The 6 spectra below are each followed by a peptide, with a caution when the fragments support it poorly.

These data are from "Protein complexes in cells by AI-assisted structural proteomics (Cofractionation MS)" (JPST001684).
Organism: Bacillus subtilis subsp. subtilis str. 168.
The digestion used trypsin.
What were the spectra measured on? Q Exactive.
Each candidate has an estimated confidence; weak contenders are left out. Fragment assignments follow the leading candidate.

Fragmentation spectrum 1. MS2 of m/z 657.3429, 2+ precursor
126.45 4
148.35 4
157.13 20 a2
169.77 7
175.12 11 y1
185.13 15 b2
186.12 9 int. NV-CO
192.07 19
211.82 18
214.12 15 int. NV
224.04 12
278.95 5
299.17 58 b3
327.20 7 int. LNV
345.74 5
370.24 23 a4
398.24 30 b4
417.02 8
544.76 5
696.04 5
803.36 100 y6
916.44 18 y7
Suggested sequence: ALNVIPC[+71.0371]GYHR, probability 0.90

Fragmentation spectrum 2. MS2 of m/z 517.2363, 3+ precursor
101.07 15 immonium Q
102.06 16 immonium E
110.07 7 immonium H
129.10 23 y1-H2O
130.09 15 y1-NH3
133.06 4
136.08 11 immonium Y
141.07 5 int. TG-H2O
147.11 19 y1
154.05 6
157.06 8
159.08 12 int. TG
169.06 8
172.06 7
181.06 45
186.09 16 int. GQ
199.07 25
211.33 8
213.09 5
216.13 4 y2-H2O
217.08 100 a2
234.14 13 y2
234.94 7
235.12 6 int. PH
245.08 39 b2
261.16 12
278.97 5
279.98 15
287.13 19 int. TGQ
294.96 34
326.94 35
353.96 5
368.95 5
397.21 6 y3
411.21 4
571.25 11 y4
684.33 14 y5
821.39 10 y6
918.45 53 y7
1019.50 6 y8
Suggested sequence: DETGQTPHLC[+71.0371]YSK, probability 0.90

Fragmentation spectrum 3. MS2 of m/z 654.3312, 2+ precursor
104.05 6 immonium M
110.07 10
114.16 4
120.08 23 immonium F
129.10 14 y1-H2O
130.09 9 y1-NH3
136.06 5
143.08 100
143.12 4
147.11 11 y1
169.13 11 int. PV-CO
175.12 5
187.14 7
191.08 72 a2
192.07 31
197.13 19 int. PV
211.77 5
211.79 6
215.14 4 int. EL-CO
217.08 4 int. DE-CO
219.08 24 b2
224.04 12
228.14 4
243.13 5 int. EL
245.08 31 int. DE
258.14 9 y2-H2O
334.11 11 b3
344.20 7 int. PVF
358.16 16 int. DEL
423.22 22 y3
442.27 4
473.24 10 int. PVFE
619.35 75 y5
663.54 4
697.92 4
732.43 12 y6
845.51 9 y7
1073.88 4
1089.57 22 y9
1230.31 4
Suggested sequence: SMDELLPVFEK, probability 0.99
Monoisotopic mass: 1306.6479 Da
Precursor error: -0.0 ppm
Matched intensity: 66%

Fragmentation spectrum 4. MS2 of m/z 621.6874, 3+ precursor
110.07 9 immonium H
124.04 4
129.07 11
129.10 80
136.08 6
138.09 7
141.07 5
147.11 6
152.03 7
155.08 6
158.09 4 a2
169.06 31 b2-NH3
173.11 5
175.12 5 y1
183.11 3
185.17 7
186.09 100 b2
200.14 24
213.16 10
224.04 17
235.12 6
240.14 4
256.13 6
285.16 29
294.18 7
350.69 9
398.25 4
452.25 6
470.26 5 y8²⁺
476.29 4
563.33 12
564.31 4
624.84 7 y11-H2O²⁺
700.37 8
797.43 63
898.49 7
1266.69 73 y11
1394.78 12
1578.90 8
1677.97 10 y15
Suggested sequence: QGAKIVVIDVHKNQTGR, probability 0.75

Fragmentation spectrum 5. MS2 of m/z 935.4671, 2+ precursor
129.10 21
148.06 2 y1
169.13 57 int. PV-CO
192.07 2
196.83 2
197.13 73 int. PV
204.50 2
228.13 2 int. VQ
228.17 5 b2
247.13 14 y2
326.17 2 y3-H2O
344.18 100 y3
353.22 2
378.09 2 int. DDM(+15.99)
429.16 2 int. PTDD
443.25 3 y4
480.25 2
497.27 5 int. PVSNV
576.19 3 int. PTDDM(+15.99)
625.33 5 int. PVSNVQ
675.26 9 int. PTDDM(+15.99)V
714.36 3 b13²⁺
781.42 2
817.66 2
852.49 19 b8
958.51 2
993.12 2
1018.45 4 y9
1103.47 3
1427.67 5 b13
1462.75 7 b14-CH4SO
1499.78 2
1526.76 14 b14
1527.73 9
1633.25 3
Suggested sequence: VKPVSNVQPTDDM(+15.99)VPVE, probability 0.90
Monoisotopic mass: 1868.9190 Da
Precursor error: +0.4 ppm
Matched intensity: 85%

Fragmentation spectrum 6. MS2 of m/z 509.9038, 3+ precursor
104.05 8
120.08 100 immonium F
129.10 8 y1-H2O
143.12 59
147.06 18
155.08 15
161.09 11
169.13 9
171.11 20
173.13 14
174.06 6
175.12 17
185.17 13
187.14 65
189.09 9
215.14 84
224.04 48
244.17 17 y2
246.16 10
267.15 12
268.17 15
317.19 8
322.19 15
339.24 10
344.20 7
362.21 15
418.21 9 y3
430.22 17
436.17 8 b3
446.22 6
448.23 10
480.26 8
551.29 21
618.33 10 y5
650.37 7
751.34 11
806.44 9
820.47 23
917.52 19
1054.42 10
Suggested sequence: FNC[+71.0371]PEFTSLC[+71.0371]PK, probability 0.90